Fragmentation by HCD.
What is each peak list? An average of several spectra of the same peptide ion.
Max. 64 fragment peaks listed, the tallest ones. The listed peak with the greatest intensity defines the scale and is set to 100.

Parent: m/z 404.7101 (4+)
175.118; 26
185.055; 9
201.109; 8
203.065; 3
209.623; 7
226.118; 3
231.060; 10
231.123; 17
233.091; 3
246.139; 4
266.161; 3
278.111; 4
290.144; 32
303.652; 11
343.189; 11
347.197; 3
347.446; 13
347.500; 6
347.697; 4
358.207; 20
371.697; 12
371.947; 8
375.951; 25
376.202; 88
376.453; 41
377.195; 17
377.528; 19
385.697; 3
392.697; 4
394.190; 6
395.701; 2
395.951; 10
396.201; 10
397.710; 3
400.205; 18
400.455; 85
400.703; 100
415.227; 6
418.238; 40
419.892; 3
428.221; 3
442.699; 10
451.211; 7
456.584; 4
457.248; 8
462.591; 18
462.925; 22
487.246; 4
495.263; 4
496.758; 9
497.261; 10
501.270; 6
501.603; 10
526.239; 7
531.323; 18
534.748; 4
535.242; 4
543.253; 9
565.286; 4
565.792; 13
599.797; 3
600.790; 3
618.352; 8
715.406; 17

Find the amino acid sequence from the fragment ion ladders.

The precursor ion (m/z 404.7101, charge 4+) has a neutral mass of 1614.811 Da.

y series (read from the C-terminus; start 19.018, water plus a proton):
y1 175.118: +156.100 = R
y2 290.144: +115.026 = D
y3 418.238: +128.094 = K
y4 531.323: +113.085 = L/I
y5 618.352: +87.029 = S
y6 715.406: +97.054 = P
Difference between MH+ and the last y ion: 900.41 = a gap, left open

b ions: N-terminus first, starting mass one proton (1.007):
b2 231.060: +230.053 = tentatively D + D
b4 487.246: +256.186 = tentatively K + K

Given the precursor mass, the b ion at 487.246 and the y ion at 715.406 break bonds that are 414.17 apart: a gap, left open

Putting the steps together: [gap 230.053][gap 256.186][gap 414.17]PSLKDR. This is not a full sequence. Read L as L or I.

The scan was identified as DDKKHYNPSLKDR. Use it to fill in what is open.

The gap of 230.053 is DD, calculated 230.054.
The gap of 256.186 is KK, calculated 256.190.
The gap of 414.17 is HYN, calculated 414.165.
Its calculated mass is 1614.811 Da, and the precursor gives 1614.811.

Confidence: confident, 99%
Annotation: 175.118 is y1+; 290.144 is y2+; 418.238 is y3+; 209.623 is y3++; 531.323 is y4+; 266.161 is y4++; 618.352 is y5+; 715.406 is y6+; 358.207 is y6++; 415.227 is y7++; 496.758 is y8++; 565.286 is y9++; 377.195 is y9+++; 419.892 is y10+++; 462.591 is y11+++; 347.197 is y11++++; 375.951 is y12++++; 231.060 is b2+; 487.246 is b4+; 394.190 is b6++; 451.211 is b7++; 543.253 is b9++; 599.797 is b10++; 201.109 is y3-NH3++; 303.652 is b5-H2O++; 442.699 is b7-NH3++; 203.065 is a2+; 400.455 is precursor-NH3++++; 278.111 is internal-YN; 377.528 is y9+++ isotope; 400.703 is precursor-NH3++++ isotope; 462.925 is y11+++ isotope; 497.261 is y8++ isotope